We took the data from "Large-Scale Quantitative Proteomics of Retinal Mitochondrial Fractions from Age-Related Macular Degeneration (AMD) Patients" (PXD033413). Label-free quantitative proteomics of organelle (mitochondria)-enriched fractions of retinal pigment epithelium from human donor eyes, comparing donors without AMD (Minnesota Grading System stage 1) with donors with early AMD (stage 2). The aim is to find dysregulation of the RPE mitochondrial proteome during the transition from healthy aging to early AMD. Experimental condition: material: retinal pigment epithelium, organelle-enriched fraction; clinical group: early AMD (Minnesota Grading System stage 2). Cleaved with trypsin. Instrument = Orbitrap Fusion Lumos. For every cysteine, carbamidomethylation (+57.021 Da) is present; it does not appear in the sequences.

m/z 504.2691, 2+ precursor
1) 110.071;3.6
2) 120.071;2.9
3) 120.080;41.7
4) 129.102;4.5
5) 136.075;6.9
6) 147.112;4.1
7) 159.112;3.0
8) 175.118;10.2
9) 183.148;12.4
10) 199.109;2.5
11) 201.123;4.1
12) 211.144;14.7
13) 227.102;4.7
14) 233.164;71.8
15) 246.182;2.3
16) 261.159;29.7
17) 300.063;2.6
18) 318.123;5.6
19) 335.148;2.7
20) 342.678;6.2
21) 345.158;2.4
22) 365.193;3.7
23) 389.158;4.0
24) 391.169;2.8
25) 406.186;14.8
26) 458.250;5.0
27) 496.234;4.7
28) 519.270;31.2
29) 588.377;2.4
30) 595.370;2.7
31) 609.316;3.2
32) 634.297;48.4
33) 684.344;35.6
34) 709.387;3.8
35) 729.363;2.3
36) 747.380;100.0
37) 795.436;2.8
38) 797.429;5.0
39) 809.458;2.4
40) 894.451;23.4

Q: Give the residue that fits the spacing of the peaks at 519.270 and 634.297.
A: The step is 115.027; aspartate (D) has residue mass 115.027 and matches it.

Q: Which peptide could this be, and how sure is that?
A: LFLDLACR - confident, 99%

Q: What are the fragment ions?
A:
120.08	F immonium
175.12	y1
233.16	a2
261.16	b2
318.12	y2-NH3
335.15	y2
345.16	int. LAC
389.16	y3-NH3
406.19	y3
519.27	y4
634.30	y5
729.36	y6-H2O
747.38	y6
894.45	y7

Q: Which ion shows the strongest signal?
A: The m/z 747.380 peak is y6, meaning the last 6 residues (LDLACR), charge 1+.

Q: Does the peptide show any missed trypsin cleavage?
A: Zero.

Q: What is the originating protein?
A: Ras-related protein Rab-30 (RAB30, Q15771), residues 162 to 169.